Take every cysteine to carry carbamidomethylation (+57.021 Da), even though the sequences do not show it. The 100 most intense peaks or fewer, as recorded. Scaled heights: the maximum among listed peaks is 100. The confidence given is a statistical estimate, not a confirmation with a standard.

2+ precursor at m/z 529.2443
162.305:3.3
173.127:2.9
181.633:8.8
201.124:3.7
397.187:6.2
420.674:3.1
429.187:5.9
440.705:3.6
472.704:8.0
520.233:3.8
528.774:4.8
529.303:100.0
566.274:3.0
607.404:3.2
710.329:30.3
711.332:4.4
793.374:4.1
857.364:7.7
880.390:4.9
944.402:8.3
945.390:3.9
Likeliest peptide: LSM(+15.99)GSGSSTSK (probable)
Mods: oxidation on M3 | Molecular formula: C40H72N12O19S | Calculated monoisotopic mass: 1056.4757 Da | Precursor error: -1.6 ppm | Explained intensity: 42% | Cleavages seen: 4 of 10 | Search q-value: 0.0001 | Protein's organism: Saccharomyces cerevisiae | Neutral mass: 1056.474 Da
What each peak is: 566.274 y6+, 710.329 y8+, 857.364 y9+, 429.187 y9++, 944.402 y10+, 472.704 y10++, 201.124 b2+, 793.374 y9-CH4SO+, 397.187 y9-CH4SO++, 420.674 y9-NH3++, 440.705 y10-CH4SO++, 173.127 a2+, 520.233 p-H2O++, 711.332 y8+ iso1

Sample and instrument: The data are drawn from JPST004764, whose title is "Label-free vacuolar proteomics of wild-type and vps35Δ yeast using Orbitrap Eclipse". The biological material was derived from Saccharomyces cerevisiae. The study asks which proteins, especially retromer cargoes, accumulate in the vacuole when the retromer subunit Vps35 is missing. Vacuoles were isolated from wild-type and vps35 deletion budding yeast grown to stationary phase and compared by label-free proteomics. Sample details: strain: BY4741; material: isolated vacuoles; genotype: vps35 deletion; time: stationary phase. Digest: trypsin. Instrument: Orbitrap Eclipse (fragmentation by HCD).